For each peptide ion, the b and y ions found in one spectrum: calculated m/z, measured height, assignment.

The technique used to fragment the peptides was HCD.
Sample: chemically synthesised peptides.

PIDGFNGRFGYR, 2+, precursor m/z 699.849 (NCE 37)
175.12;52 y1
211.14;22 b2
326.17;10 b3
338.18;3 y2
395.20;7 y3
537.27;100 y9(2+)
542.27;12 y4
594.78;8 y10(2+)
651.32;6 y11(2+)
1073.53;5 y9
1188.55;3 y10
1224.58;4 b11

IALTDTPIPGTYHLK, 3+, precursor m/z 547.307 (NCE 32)
147.11;3 y1
185.13;15 b2
260.20;3 y2
298.21;3 b3
397.26;7 y3
399.26;2 b4
408.22;41 y7(2+)
513.29;1 y9(2+)
514.29;4 b5
560.32;3 y4
563.82;2 y10(2+)
615.33;19 b6
661.37;4 y5
712.39;7 b7
718.39;13 y6
815.44;100 y7
825.47;1 b8
928.53;3 y8
1025.58;13 y9
1126.63;2 y10
1241.65;2 y11

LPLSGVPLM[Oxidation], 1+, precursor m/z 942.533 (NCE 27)
166.05;6 y1
211.14;8 b2
279.14;3 y2
324.23;2 b3
376.19;100 y3
411.26;2 b4
468.28;7 b5
475.26;4 y4
532.28;1 y5
567.35;57 b6
619.31;2 y6
664.40;2 b7
732.40;1 y7
777.49;5 b8
829.45;2 y8

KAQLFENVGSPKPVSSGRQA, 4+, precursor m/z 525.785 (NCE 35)
200.14;3 b2
218.11;1 y2
259.64;2 y5(2+)
294.68;1 b5(2+)
303.15;1 y6(2+)
328.20;9 b3
342.86;1 y10(3+)
359.20;2 b6(2+)
374.21;1 y3
401.21;11 y8(2+)
416.22;2 b7(2+)
431.24;10 y4
441.28;26 b4
465.26;8 y9(2+)
465.76;6 b8(2+)
466.26;2 b13(3+)
494.27;1 b9(2+)
513.79;19 y10(2+)
518.27;17 y5
557.30;10 b16(3+)
557.30;10 y11(2+)
576.31;1 b17(3+)
585.81;52 y12(2+)
586.31;30 b11(2+)
588.35;19 b5
605.30;24 y6
635.35;9 y13(2+)
692.37;8 y14(2+)
704.37;6 y7
717.39;16 b6
756.89;2 y15(2+)
801.42;100 y8
830.43;1 y16(2+)
831.44;29 b7
929.52;4 y9
930.50;3 b8
1026.57;4 y10
1074.56;1 b10
1171.61;1 b11

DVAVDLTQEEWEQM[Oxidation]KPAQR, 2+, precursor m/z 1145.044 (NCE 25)
175.12;15 y1
215.10;8 b2
286.14;38 b3
303.18;4 y2
374.21;7 y3
385.21;8 b4
471.27;100 y4
500.24;15 b5
599.36;19 y5
613.32;12 b6
714.37;17 b7
746.40;17 y6
788.36;5 y12(2+)
838.89;12 y13(2+)
842.43;6 b8
874.46;25 y7
895.43;55 y14(2+)
952.94;26 y15(2+)
971.47;12 b9
1002.48;18 y16(2+)
1003.50;18 y8
1038.00;32 y17(2+)
1087.53;21 y18(2+)
1100.51;18 b10
1189.58;27 y9
1318.62;29 y10
1415.63;14 b12
1447.66;27 y11
1543.69;8 b13
1575.72;12 y12
1676.77;22 y13
1789.85;6 y14
1904.88;9 y15

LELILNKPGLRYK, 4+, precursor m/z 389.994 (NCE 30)
147.11;6 y1
243.13;27 b2
290.18;1 y4(2+)
310.18;1 y2
318.70;1 y5(2+)
325.86;1 y8(3+)
356.22;10 b3
363.56;5 y9(3+)
367.22;20 y6(2+)
401.25;12 y10(3+)
431.27;17 y7(2+)
438.95;5 y11(3+)
466.28;2 y3
469.30;3 b4
481.96;1 y12(3+)
488.29;29 y8(2+)
544.83;100 y9(2+)
546.34;1 b10(2+)
579.36;2 y4
601.37;50 y10(2+)
636.38;7 y5
657.92;3 y11(2+)
733.44;62 y6
861.53;4 y7
975.57;3 y8

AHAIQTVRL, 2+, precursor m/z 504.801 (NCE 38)
132.10;15 y1
209.10;87 b2
280.14;31 b3
469.28;8 y8(2+)
488.32;6 y4
616.38;39 y5
729.46;37 y6
800.50;100 y7

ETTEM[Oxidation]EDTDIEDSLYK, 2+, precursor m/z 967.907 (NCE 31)
147.11;32 y1
231.10;42 b2
310.18;78 y2
332.15;11 b3
423.26;25 y3
461.19;14 b4
510.29;68 y4
625.32;57 y5
737.82;17 y12(2+)
754.36;87 y6
852.29;2 b7
852.86;3 y14(2+)
867.45;61 y7
982.47;69 y8
1068.37;6 b9
1083.52;81 y9
1198.55;100 y10
1327.59;86 y11
1474.63;49 y12
1603.67;11 y13
1704.72;5 y14

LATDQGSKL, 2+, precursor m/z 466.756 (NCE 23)
132.10;4 y1
185.13;46 b2
260.20;4 y2
266.66;1 y5(2+)
286.18;5 b3
347.23;2 y3
374.70;14 y7(2+)
401.20;14 b4
401.21;14 b8(2+)
404.25;8 y4
410.21;2 y8(2+)
529.26;3 b5
532.31;10 y5
586.28;1 b6
647.34;15 y6
673.32;3 b7
748.38;100 y7
801.41;9 b8
819.42;33 y8

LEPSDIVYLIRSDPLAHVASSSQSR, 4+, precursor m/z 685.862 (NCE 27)
175.12;1 y1
243.13;34 b2
477.24;1 y4
479.74;4 y9(2+)
515.26;2 y10(2+)
564.27;1 y5
608.66;1 y17(3+)
620.33;22 y12(2+)
651.31;4 y6
663.02;4 y18(3+)
696.04;5 y19(3+)
722.34;14 y7
733.73;3 y20(3+)
772.08;5 y21(3+)
799.41;1 y15(2+)
801.09;10 y22(3+)
821.41;5 y8
833.44;100 y23(3+)
876.45;1 y24(3+)
958.47;2 y9
994.02;2 y18(2+)
1043.56;1 y19(2+)

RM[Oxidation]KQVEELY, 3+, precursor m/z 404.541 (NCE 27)
182.08;100 y1
280.65;7 b4(2+)
295.17;4 y2
304.14;5 b2
330.19;5 b5(2+)
394.71;9 b6(2+)
432.24;3 b3
459.23;37 b7(2+)
515.77;28 b8(2+)
560.30;9 b4
659.37;7 b5
788.41;5 b6
917.45;7 b7